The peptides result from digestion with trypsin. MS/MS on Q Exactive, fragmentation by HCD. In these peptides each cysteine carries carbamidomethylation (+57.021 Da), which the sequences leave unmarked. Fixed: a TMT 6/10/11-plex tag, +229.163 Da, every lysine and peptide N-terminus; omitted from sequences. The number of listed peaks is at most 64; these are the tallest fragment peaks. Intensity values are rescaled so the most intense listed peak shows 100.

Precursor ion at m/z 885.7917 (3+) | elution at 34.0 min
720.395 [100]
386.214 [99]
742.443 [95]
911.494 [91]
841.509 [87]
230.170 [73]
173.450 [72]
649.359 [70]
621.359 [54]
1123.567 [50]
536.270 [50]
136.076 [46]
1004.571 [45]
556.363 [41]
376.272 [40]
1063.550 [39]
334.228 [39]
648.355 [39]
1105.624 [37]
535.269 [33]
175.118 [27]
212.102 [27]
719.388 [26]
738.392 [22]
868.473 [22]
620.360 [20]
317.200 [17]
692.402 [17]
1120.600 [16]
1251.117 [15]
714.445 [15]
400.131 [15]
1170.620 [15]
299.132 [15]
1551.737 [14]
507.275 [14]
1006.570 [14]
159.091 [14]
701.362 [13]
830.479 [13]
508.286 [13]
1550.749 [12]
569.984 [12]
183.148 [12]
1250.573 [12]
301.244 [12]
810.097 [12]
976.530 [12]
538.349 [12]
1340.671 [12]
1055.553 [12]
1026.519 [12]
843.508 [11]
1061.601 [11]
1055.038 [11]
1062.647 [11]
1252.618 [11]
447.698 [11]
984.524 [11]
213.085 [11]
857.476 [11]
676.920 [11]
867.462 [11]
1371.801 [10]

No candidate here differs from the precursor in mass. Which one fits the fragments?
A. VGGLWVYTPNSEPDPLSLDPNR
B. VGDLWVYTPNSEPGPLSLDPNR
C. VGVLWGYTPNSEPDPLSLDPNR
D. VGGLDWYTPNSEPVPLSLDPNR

A, peptide VGGLWVYTPNSEPDPLSLDPNR. b and y ions matched to peaks: 13 for A, 4 for B, 11 for C and 6 for D.

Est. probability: 0.99
Interpreted peaks: immonium Y at 136.076; immonium W at 159.091; y1 at 175.118; tag ion at 230.170; internal-PNS at 299.132; a1 at 301.244; y3 at 386.214; b4-H2O at 538.349; b4 at 556.363; y6 at 701.362; a5 at 714.445; b5 at 742.443; b6 at 841.509; y8 at 911.494; b7 at 1004.571; y9 at 1026.519; b8 at 1105.624; y10 at 1123.567; y11 at 1252.618; y14 at 1550.749